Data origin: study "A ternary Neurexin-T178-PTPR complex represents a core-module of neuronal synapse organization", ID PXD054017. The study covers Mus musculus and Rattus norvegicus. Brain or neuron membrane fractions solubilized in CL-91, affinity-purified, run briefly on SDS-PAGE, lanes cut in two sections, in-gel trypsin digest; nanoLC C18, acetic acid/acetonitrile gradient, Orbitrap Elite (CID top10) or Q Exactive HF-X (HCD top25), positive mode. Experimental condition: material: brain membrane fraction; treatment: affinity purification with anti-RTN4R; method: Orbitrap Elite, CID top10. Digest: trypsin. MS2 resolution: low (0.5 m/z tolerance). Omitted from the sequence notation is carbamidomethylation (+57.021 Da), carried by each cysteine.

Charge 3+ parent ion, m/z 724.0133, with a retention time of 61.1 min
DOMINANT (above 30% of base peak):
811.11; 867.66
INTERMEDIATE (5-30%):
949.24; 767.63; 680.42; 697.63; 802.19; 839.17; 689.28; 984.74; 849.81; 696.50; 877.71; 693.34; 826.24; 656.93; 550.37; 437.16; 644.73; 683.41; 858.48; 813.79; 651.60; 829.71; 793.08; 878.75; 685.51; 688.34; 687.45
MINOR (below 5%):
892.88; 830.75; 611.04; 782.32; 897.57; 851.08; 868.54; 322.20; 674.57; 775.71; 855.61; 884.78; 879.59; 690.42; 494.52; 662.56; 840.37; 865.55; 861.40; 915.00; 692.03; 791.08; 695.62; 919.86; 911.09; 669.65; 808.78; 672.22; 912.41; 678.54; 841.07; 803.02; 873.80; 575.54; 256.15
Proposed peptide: unidentified
Measured neutral mass: 2169.018 Da